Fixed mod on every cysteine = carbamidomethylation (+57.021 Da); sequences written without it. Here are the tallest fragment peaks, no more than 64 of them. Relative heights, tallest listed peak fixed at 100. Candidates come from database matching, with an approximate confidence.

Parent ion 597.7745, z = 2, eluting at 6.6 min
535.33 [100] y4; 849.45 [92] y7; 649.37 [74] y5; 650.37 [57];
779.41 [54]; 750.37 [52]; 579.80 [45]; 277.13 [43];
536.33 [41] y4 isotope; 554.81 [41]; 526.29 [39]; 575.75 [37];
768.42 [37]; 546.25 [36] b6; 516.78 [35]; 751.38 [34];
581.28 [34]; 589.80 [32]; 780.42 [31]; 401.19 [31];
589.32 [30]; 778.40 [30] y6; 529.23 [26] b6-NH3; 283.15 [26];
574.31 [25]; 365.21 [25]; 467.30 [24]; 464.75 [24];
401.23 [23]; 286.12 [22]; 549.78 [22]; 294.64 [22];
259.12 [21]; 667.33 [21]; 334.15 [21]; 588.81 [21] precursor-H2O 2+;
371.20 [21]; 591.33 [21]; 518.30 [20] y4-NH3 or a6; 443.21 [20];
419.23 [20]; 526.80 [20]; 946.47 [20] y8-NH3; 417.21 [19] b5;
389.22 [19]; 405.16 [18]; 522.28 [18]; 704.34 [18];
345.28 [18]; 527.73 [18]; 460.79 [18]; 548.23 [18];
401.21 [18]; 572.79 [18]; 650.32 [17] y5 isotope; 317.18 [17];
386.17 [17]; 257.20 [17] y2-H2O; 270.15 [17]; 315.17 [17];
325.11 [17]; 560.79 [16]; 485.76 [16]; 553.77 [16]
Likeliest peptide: GSSNAENPYQK
Confidence: 40%

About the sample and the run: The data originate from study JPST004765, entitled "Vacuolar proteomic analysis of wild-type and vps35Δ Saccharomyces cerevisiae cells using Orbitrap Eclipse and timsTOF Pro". The material is from Saccharomyces cerevisiae. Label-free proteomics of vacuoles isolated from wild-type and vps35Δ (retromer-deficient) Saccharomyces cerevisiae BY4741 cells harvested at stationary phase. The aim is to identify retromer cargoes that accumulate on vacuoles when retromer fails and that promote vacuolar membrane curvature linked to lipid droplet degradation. Sample details: strain: BY4741; material: isolated vacuoles; genotype: vps35 deletion; time: stationary phase. Protein cleavage by trypsin. Expect fragment mass errors of up to 0.5 m/z.